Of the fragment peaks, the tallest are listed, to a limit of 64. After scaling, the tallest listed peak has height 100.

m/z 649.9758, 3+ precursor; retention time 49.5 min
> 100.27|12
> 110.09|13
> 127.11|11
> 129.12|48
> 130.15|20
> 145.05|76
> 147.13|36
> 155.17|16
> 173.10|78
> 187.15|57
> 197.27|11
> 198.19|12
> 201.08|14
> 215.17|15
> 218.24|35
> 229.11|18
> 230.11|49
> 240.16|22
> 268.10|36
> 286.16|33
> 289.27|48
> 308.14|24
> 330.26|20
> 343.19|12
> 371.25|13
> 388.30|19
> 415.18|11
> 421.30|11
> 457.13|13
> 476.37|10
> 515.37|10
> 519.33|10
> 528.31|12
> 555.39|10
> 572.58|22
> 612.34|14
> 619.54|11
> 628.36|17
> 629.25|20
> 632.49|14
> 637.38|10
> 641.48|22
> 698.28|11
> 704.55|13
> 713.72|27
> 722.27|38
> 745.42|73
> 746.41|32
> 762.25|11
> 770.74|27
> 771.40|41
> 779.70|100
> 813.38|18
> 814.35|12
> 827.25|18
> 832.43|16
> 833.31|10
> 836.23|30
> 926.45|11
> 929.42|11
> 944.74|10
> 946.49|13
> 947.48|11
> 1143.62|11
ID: ATID(+57.02)GLENMNSPEMVAAK [moderate]
Identified fragments:
- 147.13: y1 +K
- 218.24: y2 +A
- 289.27: y3 +A
- 388.30: y4 +V
- 519.33: y5 +M
- 745.42: y7 +PE
- 832.43: y8 +S
- 946.49: y9 +N
- 173.10: b2 +AT
- 286.16: b3 +I
- 515.37: b5 +D(+57.02)G
- 628.36: b6 +L
- 129.12: y1-H2O
- 371.25: y4-NH3
- 929.42: y9-NH3
- 155.17: b2-H2O
- 145.05: a2 or y3^2+
- 746.41: y7 13C
- 833.31: y8 13C

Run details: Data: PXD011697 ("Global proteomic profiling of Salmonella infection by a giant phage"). Source organism: Salmonella phage SPN3US. Experimental condition: material: cells; medium: M9CA medium with glucose. Enzyme used for proteolysis: trypsin. The experiment used Orbitrap Fusion Lumos as its mass spectrometer. MS2 resolution: low (0.5 m/z tolerance).